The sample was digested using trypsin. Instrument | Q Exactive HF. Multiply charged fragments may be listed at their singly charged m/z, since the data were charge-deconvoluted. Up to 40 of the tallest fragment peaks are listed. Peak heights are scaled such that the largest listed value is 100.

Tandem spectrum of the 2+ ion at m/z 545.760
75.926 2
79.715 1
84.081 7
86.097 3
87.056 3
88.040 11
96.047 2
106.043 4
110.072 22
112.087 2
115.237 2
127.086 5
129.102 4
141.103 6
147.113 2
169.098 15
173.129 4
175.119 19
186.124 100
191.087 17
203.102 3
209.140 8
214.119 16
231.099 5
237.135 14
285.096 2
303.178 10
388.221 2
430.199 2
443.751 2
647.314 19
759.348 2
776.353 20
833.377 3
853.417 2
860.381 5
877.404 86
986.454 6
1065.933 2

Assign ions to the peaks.
y1 +R at 175.119; y2 +Q at 303.178; y5 +TNE at 647.314; y6 +E at 776.353; y7 +T at 877.404; b2 +NV at 214.119; y7-NH3 at 860.381; y7-H2O²⁺ at 430.199; a1 at 87.056; a2 at 186.124; int. TE-CO at 203.102; int. TE at 231.099; immonium R-NH3 at 112.087

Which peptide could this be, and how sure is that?
NVTETNEQR (prob. 99%)

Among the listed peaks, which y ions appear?
y1, y2, y5, y6 and y7.